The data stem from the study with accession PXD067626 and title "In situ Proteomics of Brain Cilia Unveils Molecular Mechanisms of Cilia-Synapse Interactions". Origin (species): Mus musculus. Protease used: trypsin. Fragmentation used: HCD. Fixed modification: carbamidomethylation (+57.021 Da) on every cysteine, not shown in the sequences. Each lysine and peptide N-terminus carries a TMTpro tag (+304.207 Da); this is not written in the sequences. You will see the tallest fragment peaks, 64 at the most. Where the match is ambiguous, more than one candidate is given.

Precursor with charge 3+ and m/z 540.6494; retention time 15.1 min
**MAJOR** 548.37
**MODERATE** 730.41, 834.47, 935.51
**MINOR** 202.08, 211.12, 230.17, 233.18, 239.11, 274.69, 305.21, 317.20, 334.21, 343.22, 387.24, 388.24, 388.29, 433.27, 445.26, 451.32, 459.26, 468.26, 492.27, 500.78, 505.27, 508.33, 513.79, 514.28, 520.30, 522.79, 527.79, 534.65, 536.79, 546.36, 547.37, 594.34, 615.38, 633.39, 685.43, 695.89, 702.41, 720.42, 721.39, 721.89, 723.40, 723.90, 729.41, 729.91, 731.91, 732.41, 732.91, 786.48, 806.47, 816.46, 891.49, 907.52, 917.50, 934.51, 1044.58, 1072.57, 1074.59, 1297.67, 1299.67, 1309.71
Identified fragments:
y1 +K	451.32
y2 +P	548.37
y2(2+)	274.69
y3 +H	685.43
y3(2+)	343.22
y4 +T	786.48
y7 +SSN	1074.59
y8(2+) +L	594.34
b1 +Q	433.27
b2 +L	546.36
b3 +S	633.39
b4 +S	720.42
b5 +N	834.47
b6 +T	935.51
b7 +H	1072.57
b7(2+)	536.79
b3-H2O	615.38
b4-H2O	702.41
b5-H2O	816.46
b6-H2O	917.50
b7-H2O(2+)	527.79
a5	806.47
a6	907.52
a7	1044.58
p-H2O(3+)	534.65
SN internal	202.08
TH-CO internal	211.12
TH internal	239.11
cleaved tag	305.21
Rank 1: QLSSNTHPK
Probability correct: 99%
Other contenders: nothing close
Formula: C58[13C]14H120N16[15N]4O21
Intensity explained: 68%
Cleavages seen: 8 of 8
Source protein: Adenylate cyclase type 9 (Adcy9, P51830)
Location: 36-44
Taxon: Mus musculus
Neutral mass: 1618.926 Da